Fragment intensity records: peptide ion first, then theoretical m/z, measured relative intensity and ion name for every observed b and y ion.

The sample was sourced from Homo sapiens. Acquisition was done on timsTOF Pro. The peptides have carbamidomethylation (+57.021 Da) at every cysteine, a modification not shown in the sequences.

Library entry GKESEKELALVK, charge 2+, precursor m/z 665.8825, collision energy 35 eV
246.181[62] [y2+] 315.166[62] [b3+]
359.265[100] [y3+] 430.302[22] [y4+]
531.241[49] [b5+] 659.336[91] [b6+]
672.429[67] [y6+] 800.524[80] [y7+]
901.463[64] [b8+] 972.500[29] [b9+]
1016.599[93] [y9+] 1085.584[71] [b10+]
1145.641[100] [y10+]

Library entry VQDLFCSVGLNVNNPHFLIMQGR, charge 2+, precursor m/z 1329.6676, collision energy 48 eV
343.161[52] [b3+] 456.245[40] [b4+]
491.239[100] [y4+] 603.314[76] [b5+]
604.324[16] [y5+] 717.408[17] [y6+]
864.476[51] [y7+] 1098.588[73] [y9+]
1332.662[67] [b12+]

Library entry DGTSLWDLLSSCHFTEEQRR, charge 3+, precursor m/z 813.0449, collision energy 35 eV
474.219[47] [b5+] 483.244[29] [y7++]
631.788[46] [y9++] 660.299[43] [b6+]
718.820[10] [y11++] 775.326[11] [b7+]
775.362[81] [y12++] 831.904[42] [y13++]
888.410[52] [b8+] 889.418[100] [y14++]
982.458[62] [y15++] 1039.000[40] [y16++]
1082.516[47] [y17++]

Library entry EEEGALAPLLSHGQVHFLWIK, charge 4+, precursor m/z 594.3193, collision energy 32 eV
260.197[42] [y2+] 422.247[33] [y6++]
446.276[60] [y3+] 516.194[10] [b5+]
559.360[18] [y4+] 564.322[22] [y9++]
624.317[10] [b12++] 632.851[22] [y10++]
676.367[100] [y11++] 700.315[21] [b7+]
706.429[39] [y5+] 732.909[32] [y12++]
837.978[44] [y14++] 843.488[18] [y6+]
873.496[33] [y15++] 908.455[10] [b17++]
942.556[18] [y7+] 1070.615[34] [y8+]
1127.636[36] [y9+] 1351.727[10] [y11+]

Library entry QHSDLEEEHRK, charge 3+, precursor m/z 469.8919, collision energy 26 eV
266.125[59] [b2+] 349.683[41] [y5++]
440.273[100] [y3+] 470.746[54] [y7++]
528.259[45] [y8++] 569.315[57] [y4+]
571.775[51] [y9++] 631.281[35] [b10++]
698.358[37] [y5+] 827.401[45] [y6+]
839.353[18] [b7+] 940.485[47] [y7+]